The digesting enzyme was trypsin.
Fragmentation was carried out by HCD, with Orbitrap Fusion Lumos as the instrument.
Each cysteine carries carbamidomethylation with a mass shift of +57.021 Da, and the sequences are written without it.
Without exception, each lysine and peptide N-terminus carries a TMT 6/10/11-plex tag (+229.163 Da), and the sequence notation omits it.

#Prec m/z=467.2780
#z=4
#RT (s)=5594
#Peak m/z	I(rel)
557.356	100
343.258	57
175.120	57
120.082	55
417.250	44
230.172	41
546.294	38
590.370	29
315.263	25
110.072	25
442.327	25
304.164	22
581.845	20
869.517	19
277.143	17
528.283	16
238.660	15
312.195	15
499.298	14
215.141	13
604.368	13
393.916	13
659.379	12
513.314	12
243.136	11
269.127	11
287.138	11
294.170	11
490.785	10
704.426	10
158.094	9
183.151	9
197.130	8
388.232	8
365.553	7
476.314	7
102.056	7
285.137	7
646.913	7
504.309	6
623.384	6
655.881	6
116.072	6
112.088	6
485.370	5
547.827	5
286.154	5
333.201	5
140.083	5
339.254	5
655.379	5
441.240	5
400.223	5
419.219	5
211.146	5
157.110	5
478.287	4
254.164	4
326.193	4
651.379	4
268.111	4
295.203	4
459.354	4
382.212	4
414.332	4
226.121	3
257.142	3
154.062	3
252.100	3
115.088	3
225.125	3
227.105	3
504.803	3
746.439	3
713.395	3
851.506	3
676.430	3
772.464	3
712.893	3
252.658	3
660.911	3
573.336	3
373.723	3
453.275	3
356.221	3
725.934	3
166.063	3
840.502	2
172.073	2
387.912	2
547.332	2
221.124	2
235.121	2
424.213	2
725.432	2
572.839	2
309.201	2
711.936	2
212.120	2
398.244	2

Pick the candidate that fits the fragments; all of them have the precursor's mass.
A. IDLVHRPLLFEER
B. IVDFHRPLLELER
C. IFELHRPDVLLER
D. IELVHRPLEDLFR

The answer is B. Counting the matched b and y ions gives 3 for A, 23 for B, 9 for C and 2 for D.

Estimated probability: 99%
Interpreted peaks: imm(E) (102.056); imm(H) (110.072); imm(R-NH3) (112.088); imm(F) (120.082); y1-H2O (157.110); y1-NH3 (158.094); y1 (175.120); internal PL-CO (183.151); internal PL (211.146); internal LE-CO (215.141); internal LE-H2O (225.125); whole tag (230.172); internal LE (243.136); internal RP (254.164); internal FH-CO (257.142); internal FH (285.137); y2-H2O (286.154); y2-NH3 (287.138); internal HR (294.170); y2 (304.164); a1 (315.263); b6^3 (333.201); b1 (343.258); internal LLE (356.221); b7^3 (365.553); y9^3 (388.232); y3-NH3 (400.223); a2 (414.332); y3 (417.250); internal FHR (441.240); b2 (442.327); internal PLLE (453.275); b6-NH3^2 (490.785); b6^2 (499.298); y8-H2O^2 (504.309); y8-NH3^2 (504.803); y8^2 (513.314); y4-H2O (528.283); y4 (546.294); b7^2 (547.827); b3 (557.356); y9-H2O^2 (572.839); y9-NH3^2 (573.336); y9^2 (581.845); b8^2 (604.368); y10^2 (655.379); y10^2 M+1 (655.881); y5 (659.379); b9^2 (660.911); a4 (676.430); b4 (704.426); y11^2 (712.893); y11^2 M+1 (713.395); b10^2 (725.432); b10^2 M+1 (725.934); y6 (772.464); y7-H2O (851.506); y7 (869.517)